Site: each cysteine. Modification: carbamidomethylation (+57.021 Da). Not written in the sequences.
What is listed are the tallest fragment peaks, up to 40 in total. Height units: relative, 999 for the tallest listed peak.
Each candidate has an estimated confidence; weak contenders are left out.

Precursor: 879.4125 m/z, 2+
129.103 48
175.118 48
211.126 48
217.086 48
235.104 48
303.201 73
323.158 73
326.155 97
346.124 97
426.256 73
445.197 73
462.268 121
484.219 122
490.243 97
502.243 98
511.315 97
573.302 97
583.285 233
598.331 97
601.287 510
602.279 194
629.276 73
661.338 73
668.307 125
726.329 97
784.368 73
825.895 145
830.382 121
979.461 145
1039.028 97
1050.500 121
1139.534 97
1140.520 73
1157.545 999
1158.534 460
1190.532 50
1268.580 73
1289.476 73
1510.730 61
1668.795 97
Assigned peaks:
mz,ion
346.124,b3
445.197,b4
490.243,y5
601.287,b6
668.307,PNNNVE internal
1139.534,b11
1140.520,y11-NH3
1157.545,y11
1268.580,b12
1510.730,b14
1668.795,b16
Rank 1: TEDVGVPNNNVELESAA (90%)
Formula: C72H116N20O31
Calculated monoisotopic mass: 1756.8115 Da
Bonds covered: 7 of 16

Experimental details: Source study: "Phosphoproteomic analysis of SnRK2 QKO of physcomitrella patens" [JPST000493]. The enzyme used for digestion was trypsin. The experiment used TripleTOF 5600 as its mass spectrometer.